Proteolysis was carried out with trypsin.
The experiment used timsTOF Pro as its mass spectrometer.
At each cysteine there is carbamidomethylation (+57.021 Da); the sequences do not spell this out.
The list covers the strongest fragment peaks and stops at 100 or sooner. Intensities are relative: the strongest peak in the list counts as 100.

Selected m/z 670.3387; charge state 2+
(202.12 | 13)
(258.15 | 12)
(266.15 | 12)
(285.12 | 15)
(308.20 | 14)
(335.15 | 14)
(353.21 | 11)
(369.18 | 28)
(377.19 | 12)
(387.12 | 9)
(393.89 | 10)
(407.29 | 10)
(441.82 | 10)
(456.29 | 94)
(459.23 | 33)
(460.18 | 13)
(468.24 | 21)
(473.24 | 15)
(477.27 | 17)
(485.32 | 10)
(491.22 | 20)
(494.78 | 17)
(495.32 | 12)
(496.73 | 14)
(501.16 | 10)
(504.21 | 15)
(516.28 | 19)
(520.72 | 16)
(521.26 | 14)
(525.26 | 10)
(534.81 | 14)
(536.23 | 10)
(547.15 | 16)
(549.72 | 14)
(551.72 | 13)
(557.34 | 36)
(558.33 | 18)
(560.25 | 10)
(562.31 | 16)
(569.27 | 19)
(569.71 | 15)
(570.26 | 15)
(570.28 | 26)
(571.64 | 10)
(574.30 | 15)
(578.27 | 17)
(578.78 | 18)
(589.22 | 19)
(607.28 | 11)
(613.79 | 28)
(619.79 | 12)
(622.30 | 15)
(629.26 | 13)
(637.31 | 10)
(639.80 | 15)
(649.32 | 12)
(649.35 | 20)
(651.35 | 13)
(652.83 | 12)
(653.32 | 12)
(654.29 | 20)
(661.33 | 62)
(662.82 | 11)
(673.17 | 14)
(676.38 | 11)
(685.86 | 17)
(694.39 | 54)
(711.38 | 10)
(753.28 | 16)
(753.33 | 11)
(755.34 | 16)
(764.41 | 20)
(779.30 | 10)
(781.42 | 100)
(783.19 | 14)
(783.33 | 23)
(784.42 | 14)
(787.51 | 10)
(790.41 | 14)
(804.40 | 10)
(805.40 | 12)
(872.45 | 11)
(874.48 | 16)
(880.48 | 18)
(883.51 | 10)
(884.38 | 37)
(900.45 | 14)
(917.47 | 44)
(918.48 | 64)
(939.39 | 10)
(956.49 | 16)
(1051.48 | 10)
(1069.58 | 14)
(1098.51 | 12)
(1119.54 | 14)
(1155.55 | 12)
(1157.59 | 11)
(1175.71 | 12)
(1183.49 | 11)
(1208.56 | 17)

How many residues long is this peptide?
Residues: 12.

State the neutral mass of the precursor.
From (m/z − 1.00728) × 2 we get 1338.663 Da.

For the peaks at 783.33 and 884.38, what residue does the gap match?
Observed difference: 101.05. Matching residue: threonine (T). Residue mass: 101.05.

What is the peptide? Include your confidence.
IADCVSHTPALR (prob. 0.99)

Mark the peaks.
- 456.29: y4
- 460.18: b4
- 491.22: b9(2+)
- 557.34: y5
- 569.27: y10-H2O(2+)
- 578.27: y10(2+)
- 578.78: y10(2+)+i
- 613.79: y11(2+)
- 661.33: prec-H2O(2+)
- 676.38: y6-H2O
- 694.39: y6
- 755.34: a7
- 781.42: y7
- 783.33: b7
- 880.48: y8
- 884.38: b8
- 1155.55: y10
- 1208.56: y11-H2O